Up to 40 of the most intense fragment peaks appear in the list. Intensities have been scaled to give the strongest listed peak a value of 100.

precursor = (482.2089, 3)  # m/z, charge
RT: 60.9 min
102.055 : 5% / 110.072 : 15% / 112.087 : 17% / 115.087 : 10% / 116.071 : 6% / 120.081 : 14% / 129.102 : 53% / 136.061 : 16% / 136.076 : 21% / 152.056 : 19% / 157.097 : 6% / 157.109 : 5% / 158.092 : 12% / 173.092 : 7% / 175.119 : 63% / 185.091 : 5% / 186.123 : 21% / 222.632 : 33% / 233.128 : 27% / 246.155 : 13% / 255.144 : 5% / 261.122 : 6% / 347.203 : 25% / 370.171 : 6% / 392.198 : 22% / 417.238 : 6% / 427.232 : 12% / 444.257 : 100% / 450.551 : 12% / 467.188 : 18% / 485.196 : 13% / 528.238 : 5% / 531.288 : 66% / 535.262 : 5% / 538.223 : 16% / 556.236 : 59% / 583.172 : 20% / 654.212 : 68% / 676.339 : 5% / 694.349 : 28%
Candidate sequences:
1) KGS(+79.97)DDAPYSPTAR (99%)
Mods: phosphorylation on S3; Formula: C57H90N17O25P; Monoisotopic mass: 1443.6031 Da; Precursor mass error: +1.2 ppm; Matched intensity: 74%; Backbone bonds with an ion: 9 of 12
Ions assigned:
112.087 → R-NH3 immonium
136.076 → Y immonium
157.097 → SP-CO internal
157.109 → y1-H2O
158.092 → y1-NH3
173.092 → TA internal
175.119 → y1
185.091 → SP internal
186.123 → b2
222.632 → y4++
233.128 → PY-CO internal
246.155 → y2
255.144 → b3-H3PO4
261.122 → PY internal
347.203 → y3
370.171 → b4-H3PO4
427.232 → y4-NH3
444.257 → y4
485.196 → b5-H3PO4
531.288 → y5
556.236 → b6-H3PO4
583.172 → b5
654.212 → b6
676.339 → y6-H2O
694.349 → y6

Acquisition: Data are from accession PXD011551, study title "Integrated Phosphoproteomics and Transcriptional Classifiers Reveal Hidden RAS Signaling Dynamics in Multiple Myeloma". Source species: Homo sapiens. Proteins were digested with trypsin. Setup: Q Exactive Plus, HCD.